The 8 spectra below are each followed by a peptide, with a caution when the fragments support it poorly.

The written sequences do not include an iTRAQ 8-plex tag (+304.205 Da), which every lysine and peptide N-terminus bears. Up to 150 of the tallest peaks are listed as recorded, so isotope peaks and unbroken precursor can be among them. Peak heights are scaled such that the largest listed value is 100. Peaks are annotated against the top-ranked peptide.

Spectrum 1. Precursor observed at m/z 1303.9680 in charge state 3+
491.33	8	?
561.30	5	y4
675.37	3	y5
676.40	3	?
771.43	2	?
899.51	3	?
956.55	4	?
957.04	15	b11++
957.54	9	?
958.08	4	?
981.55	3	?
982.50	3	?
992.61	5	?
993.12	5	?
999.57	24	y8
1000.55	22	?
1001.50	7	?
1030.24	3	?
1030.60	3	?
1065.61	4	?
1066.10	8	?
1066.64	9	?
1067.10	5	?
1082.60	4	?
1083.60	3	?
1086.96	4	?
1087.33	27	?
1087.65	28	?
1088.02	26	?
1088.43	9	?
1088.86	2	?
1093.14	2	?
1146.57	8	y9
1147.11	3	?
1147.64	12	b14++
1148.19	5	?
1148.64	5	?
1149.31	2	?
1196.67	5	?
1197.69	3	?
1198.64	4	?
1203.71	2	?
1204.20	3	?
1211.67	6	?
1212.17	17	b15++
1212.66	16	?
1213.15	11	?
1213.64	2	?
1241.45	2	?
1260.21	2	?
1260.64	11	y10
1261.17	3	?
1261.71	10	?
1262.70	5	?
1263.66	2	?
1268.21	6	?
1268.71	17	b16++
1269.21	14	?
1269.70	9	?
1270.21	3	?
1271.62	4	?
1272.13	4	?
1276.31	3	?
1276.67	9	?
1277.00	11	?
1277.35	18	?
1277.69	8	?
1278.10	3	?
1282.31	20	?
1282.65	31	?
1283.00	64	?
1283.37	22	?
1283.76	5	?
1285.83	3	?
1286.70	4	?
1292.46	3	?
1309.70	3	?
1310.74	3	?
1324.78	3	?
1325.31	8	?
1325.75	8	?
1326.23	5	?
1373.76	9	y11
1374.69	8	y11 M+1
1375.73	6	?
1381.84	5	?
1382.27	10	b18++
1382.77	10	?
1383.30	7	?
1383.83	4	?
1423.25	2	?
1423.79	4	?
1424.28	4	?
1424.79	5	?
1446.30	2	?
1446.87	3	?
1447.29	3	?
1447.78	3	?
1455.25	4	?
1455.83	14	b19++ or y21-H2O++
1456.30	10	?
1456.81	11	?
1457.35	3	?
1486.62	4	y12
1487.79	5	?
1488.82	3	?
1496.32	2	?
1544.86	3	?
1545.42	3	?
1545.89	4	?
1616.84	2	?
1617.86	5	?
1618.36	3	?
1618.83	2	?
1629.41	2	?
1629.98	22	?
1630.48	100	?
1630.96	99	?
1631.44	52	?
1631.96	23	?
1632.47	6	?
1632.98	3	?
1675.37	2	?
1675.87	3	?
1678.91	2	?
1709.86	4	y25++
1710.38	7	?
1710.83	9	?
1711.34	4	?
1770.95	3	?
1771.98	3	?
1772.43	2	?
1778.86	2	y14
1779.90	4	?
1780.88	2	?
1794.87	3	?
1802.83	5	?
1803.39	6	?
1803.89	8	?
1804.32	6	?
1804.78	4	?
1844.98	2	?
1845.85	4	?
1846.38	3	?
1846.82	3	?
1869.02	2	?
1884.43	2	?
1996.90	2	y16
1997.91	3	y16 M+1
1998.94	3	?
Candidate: ADNNFN(deam)KEQQNAFYEILNM(ox)PNLNEEQR isolated at M+1 - very low, 15%; else ADNNFNKEQQN(deam)AFYEILN(deam)M(ox)PNLNEEQR - very low, 10%; else ADNNFN(deam)KEQQNAFYEILNM(ox)PNLN(deam)EEQR - very low, 5%; else ADN(deam)NFNKEQQNAFYEILNM(ox)PNLN(deam)EEQR - very low, 5%

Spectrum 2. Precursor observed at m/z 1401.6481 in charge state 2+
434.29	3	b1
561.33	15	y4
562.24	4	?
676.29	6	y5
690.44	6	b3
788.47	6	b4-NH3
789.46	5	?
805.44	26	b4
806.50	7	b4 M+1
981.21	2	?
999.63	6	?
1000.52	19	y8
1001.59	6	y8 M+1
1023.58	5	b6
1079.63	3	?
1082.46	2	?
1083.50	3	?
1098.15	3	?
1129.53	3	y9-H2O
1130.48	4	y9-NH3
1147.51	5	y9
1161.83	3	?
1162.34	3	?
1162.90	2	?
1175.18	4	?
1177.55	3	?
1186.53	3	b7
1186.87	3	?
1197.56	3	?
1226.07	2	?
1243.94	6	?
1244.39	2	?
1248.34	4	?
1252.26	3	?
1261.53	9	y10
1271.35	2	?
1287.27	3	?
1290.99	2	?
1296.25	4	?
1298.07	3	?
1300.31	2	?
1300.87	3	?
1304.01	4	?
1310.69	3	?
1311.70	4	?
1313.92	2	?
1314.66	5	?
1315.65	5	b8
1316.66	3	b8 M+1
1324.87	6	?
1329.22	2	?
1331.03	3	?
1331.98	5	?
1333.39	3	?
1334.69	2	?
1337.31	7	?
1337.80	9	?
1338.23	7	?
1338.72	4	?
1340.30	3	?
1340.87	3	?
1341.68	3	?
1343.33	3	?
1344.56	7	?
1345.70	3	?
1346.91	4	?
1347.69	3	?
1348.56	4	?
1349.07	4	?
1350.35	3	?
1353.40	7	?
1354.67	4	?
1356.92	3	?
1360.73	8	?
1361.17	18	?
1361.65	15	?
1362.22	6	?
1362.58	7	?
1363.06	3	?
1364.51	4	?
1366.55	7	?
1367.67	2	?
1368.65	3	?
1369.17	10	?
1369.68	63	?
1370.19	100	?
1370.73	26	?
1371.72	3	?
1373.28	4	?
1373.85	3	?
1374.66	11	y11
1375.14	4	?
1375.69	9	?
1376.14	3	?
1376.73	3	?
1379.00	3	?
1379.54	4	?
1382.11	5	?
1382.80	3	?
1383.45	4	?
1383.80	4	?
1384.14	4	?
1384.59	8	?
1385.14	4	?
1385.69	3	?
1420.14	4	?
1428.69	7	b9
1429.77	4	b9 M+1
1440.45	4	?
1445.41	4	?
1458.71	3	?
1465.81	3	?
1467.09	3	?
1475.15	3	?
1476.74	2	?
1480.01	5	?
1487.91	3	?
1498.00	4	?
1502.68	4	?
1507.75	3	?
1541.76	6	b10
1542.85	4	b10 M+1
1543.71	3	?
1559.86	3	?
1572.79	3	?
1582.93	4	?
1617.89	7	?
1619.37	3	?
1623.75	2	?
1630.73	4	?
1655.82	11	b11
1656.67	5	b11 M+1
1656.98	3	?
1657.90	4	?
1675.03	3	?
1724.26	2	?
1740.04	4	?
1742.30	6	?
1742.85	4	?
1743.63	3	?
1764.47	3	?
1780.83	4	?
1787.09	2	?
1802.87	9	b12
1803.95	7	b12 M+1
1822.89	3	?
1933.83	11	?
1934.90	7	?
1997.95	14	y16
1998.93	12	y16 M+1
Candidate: EQQN(deam)AFYEILNM(ox)PNLN(deam)EEQR - medium, 80%; else EQQN(deam)AFYEILNM(ox)PNLNEEQ(deam)R - very low, 10%

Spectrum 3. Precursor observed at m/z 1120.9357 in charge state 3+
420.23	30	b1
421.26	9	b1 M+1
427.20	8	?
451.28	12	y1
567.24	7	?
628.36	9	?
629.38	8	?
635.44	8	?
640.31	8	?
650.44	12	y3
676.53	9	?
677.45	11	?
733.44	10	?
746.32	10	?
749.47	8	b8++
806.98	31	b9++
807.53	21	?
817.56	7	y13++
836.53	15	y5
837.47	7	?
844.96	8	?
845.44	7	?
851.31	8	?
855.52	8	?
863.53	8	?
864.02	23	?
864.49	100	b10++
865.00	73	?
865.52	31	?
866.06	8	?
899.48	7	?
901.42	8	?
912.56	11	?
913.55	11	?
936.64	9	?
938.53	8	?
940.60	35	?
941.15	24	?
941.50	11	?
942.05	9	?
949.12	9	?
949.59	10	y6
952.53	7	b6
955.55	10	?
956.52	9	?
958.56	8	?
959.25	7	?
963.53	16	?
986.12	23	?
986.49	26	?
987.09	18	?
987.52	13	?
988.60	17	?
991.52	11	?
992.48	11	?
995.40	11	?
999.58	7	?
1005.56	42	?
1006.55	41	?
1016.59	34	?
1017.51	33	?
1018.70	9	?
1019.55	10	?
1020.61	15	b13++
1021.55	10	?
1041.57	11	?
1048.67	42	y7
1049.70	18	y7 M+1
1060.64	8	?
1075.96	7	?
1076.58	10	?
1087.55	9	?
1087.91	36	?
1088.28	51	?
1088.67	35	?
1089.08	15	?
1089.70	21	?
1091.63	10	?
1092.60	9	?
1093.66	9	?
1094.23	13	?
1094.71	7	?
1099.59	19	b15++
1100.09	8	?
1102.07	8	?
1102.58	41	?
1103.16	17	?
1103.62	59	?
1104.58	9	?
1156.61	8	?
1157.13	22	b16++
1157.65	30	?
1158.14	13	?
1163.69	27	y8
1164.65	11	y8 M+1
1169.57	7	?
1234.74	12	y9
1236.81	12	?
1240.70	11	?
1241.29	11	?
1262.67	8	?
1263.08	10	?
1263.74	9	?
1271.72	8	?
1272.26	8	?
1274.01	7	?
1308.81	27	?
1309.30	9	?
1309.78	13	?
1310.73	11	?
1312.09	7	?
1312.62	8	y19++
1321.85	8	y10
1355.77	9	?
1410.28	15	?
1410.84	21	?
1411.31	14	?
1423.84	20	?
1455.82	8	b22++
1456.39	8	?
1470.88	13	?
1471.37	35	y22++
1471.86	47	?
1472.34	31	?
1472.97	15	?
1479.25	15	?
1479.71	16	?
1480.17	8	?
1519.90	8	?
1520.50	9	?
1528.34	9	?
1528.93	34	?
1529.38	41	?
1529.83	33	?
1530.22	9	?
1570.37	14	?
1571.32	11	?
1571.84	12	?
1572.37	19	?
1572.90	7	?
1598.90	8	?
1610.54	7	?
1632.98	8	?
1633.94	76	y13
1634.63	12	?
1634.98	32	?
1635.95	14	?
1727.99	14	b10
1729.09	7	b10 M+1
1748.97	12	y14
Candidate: N(deam)GFIQSLKDDPSQSAN(deam)VLGEAQK - fairly high, 90%; else NGFIQ(deam)SLKDDPSQSAN(deam)VLGEAQK - very low, 10%

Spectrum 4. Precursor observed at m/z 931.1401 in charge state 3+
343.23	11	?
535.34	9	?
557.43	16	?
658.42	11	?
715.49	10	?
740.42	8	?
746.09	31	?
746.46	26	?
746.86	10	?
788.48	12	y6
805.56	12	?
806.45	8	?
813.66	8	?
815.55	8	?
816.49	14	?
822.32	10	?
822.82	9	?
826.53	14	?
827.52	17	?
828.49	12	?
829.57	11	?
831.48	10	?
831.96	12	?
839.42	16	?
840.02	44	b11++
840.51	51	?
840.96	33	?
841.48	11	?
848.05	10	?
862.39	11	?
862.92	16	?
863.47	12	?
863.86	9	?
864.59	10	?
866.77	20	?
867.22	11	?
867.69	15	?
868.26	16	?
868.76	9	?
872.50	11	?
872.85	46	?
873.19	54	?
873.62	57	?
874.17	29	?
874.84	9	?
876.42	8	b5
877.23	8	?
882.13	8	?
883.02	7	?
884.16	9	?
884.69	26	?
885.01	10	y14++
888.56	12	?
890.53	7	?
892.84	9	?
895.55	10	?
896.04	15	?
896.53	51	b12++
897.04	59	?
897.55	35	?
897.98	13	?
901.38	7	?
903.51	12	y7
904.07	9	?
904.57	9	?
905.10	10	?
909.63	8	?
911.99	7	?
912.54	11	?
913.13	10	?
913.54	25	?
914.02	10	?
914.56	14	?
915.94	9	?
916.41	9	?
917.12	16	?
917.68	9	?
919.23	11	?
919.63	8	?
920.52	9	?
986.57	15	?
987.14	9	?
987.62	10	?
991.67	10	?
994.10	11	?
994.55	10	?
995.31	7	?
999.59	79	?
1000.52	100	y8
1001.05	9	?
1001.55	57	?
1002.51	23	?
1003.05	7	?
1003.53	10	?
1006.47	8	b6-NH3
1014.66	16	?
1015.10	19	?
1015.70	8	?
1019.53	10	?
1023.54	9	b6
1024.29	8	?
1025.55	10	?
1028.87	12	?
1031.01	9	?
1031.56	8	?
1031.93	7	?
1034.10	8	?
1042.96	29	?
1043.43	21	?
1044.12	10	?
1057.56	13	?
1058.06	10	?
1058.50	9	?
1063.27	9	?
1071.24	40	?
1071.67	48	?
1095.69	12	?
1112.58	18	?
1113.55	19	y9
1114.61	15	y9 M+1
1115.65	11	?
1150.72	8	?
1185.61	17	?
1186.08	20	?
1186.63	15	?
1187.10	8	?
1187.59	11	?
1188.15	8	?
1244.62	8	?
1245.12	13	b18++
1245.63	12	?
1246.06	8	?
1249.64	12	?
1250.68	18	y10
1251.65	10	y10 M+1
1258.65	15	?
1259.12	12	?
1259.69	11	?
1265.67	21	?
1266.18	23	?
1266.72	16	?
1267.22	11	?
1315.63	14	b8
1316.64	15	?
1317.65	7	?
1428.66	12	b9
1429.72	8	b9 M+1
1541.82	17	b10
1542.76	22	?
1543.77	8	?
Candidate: EQQN(deam)AFYEILHLPN(deam)LNEEQR - low, 50%; else EQQ(deam)NAFYEILHLPN(deam)LNEEQR - very low, 20%; else EQ(deam)QNAFYEILHLPN(deam)LNEEQR - very low, 20%

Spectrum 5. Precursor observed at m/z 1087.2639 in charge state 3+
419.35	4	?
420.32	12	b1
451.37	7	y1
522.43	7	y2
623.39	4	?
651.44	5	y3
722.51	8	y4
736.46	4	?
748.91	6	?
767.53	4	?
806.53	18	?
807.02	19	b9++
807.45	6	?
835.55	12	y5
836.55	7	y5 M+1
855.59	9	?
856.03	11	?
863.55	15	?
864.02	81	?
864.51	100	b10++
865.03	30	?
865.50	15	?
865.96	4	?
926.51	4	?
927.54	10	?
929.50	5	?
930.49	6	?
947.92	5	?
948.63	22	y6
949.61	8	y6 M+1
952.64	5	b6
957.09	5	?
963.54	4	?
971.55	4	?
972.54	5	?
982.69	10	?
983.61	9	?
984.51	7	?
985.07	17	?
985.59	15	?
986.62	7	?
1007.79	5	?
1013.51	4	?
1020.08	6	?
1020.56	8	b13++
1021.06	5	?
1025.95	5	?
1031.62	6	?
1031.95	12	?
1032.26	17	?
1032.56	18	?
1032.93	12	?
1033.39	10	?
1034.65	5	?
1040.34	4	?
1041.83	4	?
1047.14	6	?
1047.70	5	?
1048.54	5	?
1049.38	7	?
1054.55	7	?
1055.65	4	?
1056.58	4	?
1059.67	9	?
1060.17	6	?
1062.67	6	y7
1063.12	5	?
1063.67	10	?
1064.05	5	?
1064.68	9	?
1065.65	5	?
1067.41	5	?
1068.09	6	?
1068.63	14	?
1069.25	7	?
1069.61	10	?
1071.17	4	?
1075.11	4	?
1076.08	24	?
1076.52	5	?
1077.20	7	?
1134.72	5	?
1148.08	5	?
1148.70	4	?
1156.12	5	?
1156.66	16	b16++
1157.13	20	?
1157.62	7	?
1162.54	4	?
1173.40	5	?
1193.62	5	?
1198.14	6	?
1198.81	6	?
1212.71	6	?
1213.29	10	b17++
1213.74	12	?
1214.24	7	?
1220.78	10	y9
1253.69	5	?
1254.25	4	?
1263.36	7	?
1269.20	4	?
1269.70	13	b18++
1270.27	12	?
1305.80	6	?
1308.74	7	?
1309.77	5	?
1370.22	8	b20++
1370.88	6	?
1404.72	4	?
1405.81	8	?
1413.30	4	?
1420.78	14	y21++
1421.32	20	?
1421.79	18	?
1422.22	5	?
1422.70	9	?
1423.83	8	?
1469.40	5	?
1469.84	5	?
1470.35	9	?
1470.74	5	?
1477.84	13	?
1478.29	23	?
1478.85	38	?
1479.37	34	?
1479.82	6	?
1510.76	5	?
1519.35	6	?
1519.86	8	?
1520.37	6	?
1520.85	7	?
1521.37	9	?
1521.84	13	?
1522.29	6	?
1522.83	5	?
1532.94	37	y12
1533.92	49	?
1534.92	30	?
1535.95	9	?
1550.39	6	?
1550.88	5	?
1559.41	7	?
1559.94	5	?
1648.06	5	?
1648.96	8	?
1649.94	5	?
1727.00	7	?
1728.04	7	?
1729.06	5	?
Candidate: N(deam)GFIQSLKDDPSQSANLLAEAK - medium, 65%; else NGFIQSLKDDPSQ(deam)SANLLAEAK - very low, 20%; else NGFIQ(deam)SLKDDPSQSANLLAEAK - very low, 5%

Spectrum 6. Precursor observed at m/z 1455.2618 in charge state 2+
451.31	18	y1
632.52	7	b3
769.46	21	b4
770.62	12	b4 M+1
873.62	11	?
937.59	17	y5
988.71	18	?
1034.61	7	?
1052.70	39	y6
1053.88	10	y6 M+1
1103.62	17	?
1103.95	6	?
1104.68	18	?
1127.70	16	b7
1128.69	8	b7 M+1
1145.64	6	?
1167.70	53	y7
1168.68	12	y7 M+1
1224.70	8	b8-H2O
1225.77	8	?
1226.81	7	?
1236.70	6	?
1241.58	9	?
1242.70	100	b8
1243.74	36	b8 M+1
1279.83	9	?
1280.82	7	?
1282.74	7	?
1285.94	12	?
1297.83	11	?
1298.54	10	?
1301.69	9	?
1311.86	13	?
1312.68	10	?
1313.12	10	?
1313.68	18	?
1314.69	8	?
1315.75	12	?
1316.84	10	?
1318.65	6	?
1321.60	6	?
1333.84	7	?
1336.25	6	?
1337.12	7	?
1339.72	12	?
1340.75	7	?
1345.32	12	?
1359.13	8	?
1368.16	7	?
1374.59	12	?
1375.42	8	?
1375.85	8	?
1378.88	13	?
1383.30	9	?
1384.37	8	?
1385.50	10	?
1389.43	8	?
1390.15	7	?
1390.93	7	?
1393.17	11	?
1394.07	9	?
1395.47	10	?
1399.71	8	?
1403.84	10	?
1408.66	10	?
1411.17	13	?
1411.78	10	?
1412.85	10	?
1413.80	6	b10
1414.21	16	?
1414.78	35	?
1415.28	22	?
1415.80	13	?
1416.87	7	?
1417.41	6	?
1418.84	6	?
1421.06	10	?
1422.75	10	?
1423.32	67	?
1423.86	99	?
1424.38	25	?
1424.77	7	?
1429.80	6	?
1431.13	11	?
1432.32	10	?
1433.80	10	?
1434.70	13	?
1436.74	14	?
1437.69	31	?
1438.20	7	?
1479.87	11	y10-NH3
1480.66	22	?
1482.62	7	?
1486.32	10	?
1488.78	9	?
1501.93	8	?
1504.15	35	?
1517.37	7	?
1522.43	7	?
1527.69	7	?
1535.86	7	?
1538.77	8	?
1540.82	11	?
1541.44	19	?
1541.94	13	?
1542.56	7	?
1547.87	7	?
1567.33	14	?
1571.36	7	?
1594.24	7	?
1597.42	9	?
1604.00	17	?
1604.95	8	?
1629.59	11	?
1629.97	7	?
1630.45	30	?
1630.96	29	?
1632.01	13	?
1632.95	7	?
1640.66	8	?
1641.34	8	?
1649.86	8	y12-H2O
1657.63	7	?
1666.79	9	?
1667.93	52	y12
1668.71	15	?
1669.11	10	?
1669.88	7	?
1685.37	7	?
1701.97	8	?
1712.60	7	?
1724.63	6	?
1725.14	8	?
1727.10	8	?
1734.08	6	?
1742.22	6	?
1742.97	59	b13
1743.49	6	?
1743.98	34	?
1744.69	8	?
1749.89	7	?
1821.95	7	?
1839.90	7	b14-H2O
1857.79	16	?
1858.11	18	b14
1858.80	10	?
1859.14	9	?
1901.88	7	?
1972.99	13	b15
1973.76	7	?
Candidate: IITHPNFN(deam)GNTLDN(deam)DIM(ox)LIK - fairly high, 85%

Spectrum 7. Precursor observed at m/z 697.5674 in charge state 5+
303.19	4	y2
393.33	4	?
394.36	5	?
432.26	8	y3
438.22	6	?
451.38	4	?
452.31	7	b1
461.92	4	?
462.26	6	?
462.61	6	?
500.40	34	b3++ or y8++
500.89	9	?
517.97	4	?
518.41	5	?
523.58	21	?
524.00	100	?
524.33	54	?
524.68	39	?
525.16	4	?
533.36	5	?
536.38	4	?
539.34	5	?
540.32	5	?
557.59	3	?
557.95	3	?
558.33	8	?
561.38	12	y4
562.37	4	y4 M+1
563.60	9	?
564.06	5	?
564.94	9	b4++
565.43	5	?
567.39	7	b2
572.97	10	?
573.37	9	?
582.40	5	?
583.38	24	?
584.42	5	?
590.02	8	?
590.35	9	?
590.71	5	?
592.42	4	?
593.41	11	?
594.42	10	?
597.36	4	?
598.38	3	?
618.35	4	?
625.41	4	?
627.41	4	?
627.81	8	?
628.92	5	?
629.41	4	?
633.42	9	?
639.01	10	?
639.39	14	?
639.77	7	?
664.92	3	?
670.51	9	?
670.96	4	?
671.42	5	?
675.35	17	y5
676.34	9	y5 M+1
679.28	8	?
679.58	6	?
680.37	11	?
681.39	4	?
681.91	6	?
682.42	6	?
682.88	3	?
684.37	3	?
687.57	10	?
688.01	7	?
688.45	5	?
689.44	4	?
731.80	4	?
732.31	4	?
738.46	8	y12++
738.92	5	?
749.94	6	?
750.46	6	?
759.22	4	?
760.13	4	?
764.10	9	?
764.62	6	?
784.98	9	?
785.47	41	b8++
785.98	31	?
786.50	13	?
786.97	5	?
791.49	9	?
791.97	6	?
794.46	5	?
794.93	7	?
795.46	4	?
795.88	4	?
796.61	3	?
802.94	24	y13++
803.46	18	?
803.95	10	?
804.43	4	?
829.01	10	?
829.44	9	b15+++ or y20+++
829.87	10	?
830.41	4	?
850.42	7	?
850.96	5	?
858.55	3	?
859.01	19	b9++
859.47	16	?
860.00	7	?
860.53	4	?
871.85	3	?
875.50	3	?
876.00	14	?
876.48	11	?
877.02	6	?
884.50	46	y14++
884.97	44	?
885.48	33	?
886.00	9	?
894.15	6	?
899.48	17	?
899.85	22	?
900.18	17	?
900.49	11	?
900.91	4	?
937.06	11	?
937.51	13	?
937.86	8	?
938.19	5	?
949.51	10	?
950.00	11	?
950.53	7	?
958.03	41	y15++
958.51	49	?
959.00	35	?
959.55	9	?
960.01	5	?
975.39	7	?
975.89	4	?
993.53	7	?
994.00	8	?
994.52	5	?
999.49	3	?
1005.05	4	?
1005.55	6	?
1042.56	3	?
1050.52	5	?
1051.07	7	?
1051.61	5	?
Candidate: FN(deam)KEQQNAFYEILHLPNLNEEQR - medium, 70%; else FNKEQ(deam)QNAFYEILHLPNLNEEQR - very low, 15%; else FNKEQQN(deam)AFYEILHLPNLNEEQR - very low, 10%

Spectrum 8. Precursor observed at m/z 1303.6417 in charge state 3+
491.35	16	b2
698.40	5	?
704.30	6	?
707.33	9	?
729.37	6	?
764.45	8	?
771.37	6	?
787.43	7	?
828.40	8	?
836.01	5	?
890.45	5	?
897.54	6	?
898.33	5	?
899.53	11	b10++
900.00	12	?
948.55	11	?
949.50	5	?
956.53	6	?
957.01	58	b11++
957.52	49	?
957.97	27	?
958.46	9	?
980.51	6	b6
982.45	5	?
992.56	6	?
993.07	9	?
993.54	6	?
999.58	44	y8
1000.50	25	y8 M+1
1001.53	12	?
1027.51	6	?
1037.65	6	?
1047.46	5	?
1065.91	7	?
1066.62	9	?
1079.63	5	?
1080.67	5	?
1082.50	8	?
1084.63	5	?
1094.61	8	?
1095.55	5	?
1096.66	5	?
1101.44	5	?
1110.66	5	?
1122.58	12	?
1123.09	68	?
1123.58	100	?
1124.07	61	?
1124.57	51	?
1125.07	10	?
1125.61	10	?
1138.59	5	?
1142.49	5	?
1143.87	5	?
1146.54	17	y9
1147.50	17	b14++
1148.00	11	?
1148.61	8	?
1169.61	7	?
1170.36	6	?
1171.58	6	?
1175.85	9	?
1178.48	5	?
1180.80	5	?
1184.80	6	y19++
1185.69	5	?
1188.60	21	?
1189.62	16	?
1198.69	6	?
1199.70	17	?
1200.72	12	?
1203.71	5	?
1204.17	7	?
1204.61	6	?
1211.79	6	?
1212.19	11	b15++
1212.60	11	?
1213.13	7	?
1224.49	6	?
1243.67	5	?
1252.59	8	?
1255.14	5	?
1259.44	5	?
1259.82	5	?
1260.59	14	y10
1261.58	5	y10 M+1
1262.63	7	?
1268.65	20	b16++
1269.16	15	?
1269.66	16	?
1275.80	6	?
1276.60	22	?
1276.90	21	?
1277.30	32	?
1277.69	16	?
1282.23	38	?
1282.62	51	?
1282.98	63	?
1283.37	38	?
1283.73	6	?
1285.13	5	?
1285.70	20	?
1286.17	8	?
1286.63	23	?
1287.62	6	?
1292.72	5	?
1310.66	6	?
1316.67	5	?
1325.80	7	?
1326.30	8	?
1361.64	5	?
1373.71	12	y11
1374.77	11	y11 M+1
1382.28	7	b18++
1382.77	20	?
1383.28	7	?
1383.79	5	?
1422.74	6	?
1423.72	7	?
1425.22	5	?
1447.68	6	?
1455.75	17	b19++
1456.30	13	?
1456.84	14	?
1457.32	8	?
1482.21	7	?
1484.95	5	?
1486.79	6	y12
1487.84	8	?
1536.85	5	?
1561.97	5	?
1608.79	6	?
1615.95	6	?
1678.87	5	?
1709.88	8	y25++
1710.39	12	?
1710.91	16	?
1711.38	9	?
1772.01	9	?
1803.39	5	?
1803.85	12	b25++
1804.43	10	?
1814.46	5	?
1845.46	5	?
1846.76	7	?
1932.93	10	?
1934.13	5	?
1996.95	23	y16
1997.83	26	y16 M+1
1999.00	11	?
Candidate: ADNNFNKEQQN(deam)AFYEILNM(ox)PNLNEEQR - very low, 20%; else ADNNFNKEQ(deam)QNAFYEILNM(ox)PNLNEEQR - very low, 20%; else ADNNFNKEQQ(deam)NAFYEILNM(ox)PNLNEEQR - very low, 15%; else ADNN(deam)FNKEQQNAFYEILNM(ox)PNLNEEQR - very low, 10%

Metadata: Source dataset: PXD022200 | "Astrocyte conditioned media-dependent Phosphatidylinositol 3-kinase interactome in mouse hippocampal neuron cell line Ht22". The sample comes from Mus musculus. The study asks which proteins bind neuronal PI3K in response to astrocyte-secreted signals. Experimental condition: strain: Ht22; material: cells; extract: PI3K p85 immunoprecipitate; mixed channels: astrocyte conditioned media x3, cell-free media x3, blocking-peptide negative control. Digestion of the proteins employed trypsin. Fragmentation: CID; instrument: Orbitrap Fusion. Fragment tolerance: 0.5 m/z.